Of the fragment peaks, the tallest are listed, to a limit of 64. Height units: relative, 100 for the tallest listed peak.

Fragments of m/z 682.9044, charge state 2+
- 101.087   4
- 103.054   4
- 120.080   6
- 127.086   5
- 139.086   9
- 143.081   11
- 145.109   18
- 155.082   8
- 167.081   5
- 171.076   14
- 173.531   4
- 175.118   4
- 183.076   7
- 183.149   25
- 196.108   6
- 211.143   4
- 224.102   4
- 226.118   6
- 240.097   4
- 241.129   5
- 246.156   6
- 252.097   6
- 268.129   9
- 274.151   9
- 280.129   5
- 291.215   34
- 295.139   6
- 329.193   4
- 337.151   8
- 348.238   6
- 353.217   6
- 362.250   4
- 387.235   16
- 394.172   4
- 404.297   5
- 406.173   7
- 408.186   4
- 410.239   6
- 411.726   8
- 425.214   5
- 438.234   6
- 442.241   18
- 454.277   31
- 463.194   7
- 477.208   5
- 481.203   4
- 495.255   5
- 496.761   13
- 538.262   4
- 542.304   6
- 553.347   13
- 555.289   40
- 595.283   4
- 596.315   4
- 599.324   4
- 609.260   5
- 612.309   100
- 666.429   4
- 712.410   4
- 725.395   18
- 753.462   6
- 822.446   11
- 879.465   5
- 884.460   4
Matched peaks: y(1) (291.215), y(2) (454.277), y(3) (553.347), y(4) (666.429), y(5) (753.462), b(1) (274.151), b(2) (387.235), a(1) (246.156), cleaved tag (145.109)
Leading candidate: (itraq4)-ELPQSIVYK(itraq4) 0.99
Modifications: an iTRAQ 4-plex tag on the N-terminus and an iTRAQ 4-plex tag on K9
Precursor error: -0.9 ppm
Bond coverage: 7 of 8
From protein: EGF-containing fibulin-like extracellular matrix protein 1 (EFEMP1, Q12805)
Residues: 388-396
Species: Homo sapiens
Precursor neutral mass: 1363.794 Da

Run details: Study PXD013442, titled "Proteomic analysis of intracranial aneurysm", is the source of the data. This sample is of Homo sapiens origin. Recorded for this sample: material: brain vessel tissue; groups in itraq mix: control and three intracranial aneurysm subgroups (pooled). The digesting enzyme was trypsin. Note that the data were acquired on LTQ Orbitrap with HCD fragmentation.